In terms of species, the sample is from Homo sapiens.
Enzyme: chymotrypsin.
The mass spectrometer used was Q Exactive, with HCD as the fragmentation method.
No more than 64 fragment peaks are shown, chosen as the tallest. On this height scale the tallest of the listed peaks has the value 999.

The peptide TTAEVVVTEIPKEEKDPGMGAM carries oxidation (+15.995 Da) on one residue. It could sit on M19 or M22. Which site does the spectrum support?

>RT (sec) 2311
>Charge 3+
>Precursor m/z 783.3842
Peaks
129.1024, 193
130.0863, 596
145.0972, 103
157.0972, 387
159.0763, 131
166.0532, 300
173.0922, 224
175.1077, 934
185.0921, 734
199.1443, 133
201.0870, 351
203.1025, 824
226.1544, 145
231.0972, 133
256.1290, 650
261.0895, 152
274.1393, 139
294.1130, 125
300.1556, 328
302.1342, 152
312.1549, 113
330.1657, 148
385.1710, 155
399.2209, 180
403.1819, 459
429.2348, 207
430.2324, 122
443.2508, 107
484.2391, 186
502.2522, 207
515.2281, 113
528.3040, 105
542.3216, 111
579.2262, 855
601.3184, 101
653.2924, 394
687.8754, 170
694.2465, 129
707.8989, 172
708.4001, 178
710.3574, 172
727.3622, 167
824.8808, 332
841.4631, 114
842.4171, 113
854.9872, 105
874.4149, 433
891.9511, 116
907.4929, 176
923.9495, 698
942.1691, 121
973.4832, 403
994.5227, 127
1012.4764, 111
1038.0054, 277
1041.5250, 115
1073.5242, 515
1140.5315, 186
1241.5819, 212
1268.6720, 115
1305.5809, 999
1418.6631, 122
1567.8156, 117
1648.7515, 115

The modified residue is M22: TTAEVVVTEIPKEEKDPGMGAM[+15.9949]. Supporting ion data: y1 at 166.0532 and y3 at 294.1130. Fit: M22, not M19.

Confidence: fairly high, 90%
Competing matches: TTAEVVVTEIPKEEKDPGM[+15.9949]GAM (very low, 5%)
Peak assignments (top candidate): y1 (166.0532), y3 (294.1130), y6 (579.2262), y7 (694.2465), y12 (1305.5809), y12++ (653.2924), y13 (1418.6631), y15 (1648.7515), y15++ (824.8808), y16++ (874.4149), y17++ (923.9495), y18++ (973.4832), y19++ (1038.0054), y20++ (1073.5242), b2 (203.1025), b3 (274.1393), b4 (403.1819), b5 (502.2522), b6 (601.3184), y2-CH4SO (173.0922), y6-CH4SO (515.2281), y12-CH4SO (1241.5819), y16-CH4SO++ (842.4171), y17-CH4SO++ (891.9511), y20-CH4SO++ (1041.5250), b2-H2O (185.0921), b3-H2O (256.1290), b4-H2O (385.1710), b5-H2O (484.2391), a2 (175.1077), VV internal (199.1443), AE internal (201.0870), PK internal (226.1544), TE internal (231.0972), AEV internal (300.1556), TAE internal (302.1342), VTE-H2O internal (312.1549), VTE internal (330.1657), AEVV internal (399.2209), VVTE internal (429.2348), VTEI internal (443.2508), PKEEKD internal (727.3622)